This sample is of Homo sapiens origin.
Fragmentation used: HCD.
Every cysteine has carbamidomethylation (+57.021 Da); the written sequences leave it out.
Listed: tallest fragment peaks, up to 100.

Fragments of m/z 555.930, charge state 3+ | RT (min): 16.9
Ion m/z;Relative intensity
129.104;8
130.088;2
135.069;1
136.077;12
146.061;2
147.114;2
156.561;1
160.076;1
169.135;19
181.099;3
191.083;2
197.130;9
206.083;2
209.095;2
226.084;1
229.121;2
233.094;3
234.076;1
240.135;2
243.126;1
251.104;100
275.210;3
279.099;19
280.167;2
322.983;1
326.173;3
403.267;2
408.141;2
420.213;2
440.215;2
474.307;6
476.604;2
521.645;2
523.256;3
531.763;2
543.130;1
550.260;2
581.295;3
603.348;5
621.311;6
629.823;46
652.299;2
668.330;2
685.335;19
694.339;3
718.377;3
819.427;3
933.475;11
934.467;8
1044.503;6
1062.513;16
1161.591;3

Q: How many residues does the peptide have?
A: 14 residues.

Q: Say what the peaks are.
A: 129.104 y1-H2O+ | 130.088 y1-NH3+ | 136.077 immonium Y | 147.114 y1+ | 169.135 PV-CO internal | 197.130 PV internal | 229.121 VE internal | 251.104 a2+ | 275.210 y2+ | 279.099 b2+ | 326.173 EPV internal | 403.267 y3+ | 408.141 b3+ | 440.215 PVEN internal | 474.307 y4+ | 531.763 y9++ | 550.260 precursor-NH3+++ | 581.295 y10++ | 603.348 y5+ | 621.311 y11-NH3++ | 629.823 y11++ | 685.335 y12-H2O++ | 694.339 y12++ | 718.377 y6+ | 819.427 y7+ | 933.475 y8+ | 1044.503 y9-H2O+ | 1062.513 y9+ | 1161.591 y10+

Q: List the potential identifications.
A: DYEPVENTDEAQKK
Assignment confidence: 99%